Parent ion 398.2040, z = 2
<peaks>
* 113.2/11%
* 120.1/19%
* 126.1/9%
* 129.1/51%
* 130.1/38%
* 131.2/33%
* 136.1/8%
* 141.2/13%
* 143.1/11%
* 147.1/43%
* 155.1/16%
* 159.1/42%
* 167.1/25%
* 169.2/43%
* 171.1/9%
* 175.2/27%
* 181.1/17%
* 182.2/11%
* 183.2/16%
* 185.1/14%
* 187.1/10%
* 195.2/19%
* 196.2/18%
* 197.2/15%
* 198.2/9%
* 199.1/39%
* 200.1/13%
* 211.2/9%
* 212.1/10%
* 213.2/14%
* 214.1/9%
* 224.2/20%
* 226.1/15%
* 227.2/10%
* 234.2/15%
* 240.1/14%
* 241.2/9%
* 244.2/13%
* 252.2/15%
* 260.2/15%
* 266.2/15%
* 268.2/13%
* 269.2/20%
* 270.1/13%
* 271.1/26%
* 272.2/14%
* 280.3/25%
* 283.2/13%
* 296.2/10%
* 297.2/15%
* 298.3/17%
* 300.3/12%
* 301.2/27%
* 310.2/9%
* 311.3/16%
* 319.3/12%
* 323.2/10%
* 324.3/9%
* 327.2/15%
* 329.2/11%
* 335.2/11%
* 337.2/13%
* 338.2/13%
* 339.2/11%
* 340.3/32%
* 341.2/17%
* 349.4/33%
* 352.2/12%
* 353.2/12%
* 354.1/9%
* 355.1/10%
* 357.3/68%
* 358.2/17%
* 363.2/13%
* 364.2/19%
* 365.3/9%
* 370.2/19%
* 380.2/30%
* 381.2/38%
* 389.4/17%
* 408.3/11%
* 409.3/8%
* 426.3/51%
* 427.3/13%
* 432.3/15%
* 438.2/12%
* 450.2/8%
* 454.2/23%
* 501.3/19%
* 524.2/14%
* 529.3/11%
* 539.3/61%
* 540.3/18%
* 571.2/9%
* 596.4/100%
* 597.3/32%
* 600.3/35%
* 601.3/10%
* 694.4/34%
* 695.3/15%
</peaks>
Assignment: TGLS(+79.97)PLK - very strong, 98%
Molecular formula: C32H59N8O13P; Calculated mass: 794.3939 Da; Intensity explained: 34%; Bonds covered: 6 of 6; Taxon: Homo sapiens
Peak labels:
| m/z | ion |
|---|---|
| 147.1 | y1 |
| 260.2 | y2 |
| 357.3 | y3 |
| 524.2 | y4 |
| 694.4 | y6 |
| 159.1 | b2 |
| 129.1 | y1-H2O |
| 426.3 | y4-H3PO4 |
| 539.3 | y5-H3PO4 |
| 596.4 | y6-H3PO4 |
| 141.2 | b2-H2O |
| 438.2 | b5-H3PO4 |
| 244.2 | a3 |
| 349.4 | p-H3PO4^2+ |
| 389.4 | p-H2O^2+ |
| 358.2 | y3 isotope |
| 427.3 | y4-H3PO4 isotope |
| 540.3 | y5-H3PO4 isotope |
| 597.3 | y6-H3PO4 isotope |
| 695.3 | y6 isotope |

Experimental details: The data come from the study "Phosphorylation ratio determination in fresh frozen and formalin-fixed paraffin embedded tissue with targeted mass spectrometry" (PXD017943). The specimen is from Homo sapiens. The study tests whether targeted parallel reaction monitoring (PRM) can determine phosphorylation ratios of selected phosphosites (AHNAK, CAMK2D, EIF4B, EGFR) in formalin-fixed paraffin-embedded (FFPE) tissue as well as in fresh frozen (FF) tissue. Normal brain and glioblastoma tissues were processed in parallel as FF and FFPE, with stable isotope labelled peptide spikes and repeated processing and injections to assess reproducibility. Sample details: material: fresh frozen brain tissue; clinical group: normal brain. Note that the instrument was Orbitrap Fusion Lumos. Fragments were measured at unit resolution, so match them within 0.5 m/z.